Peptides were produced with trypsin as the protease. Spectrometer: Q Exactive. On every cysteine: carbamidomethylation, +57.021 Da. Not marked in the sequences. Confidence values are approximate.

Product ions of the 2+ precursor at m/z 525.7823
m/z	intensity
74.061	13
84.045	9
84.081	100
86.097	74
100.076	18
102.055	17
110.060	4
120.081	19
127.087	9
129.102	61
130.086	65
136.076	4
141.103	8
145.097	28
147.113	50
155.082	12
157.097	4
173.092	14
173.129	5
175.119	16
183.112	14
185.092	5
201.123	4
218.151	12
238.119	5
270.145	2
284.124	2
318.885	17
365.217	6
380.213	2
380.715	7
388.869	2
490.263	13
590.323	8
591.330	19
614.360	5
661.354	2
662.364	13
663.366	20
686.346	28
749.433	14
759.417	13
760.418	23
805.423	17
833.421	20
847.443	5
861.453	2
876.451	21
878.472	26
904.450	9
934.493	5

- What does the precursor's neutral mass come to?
  The calculation (m/z − 1.00728) × 2 returns 1049.550 Da.

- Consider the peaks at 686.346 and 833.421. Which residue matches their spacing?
  The gap equals 147.075 and corresponds to phenylalanine (F), which has a residue mass of 147.068.

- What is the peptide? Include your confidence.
  ATELRDFAK (very high, 99%)

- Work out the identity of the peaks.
  74.061,immonium T
84.045,immonium E-H2O
84.081,immonium K-NH3
86.097,immonium L/I
102.055,immonium E
120.081,immonium F
129.102,y1-H2O
130.086,y1-NH3
145.097,a2
147.113,y1
155.082,b2-H2O
173.092,b2
201.123,y2-NH3
218.151,y2
284.124,b3-H2O
365.217,y3
490.263,y8^2
686.346,b6
749.433,y6
805.423,a7
833.421,b7
861.453,y7-NH3
876.451,a8
878.472,y7
904.450,b8

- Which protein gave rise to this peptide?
  Endoglucanase 10 (At1g75680, Q8LCP6), residues 405 to 413; it is shared, with other genes numbering 1.

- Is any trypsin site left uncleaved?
  Total missed: 1 (after R5).

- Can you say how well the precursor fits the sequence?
  The error is -0.5 ppm relative to the theoretical m/z of 525.7826.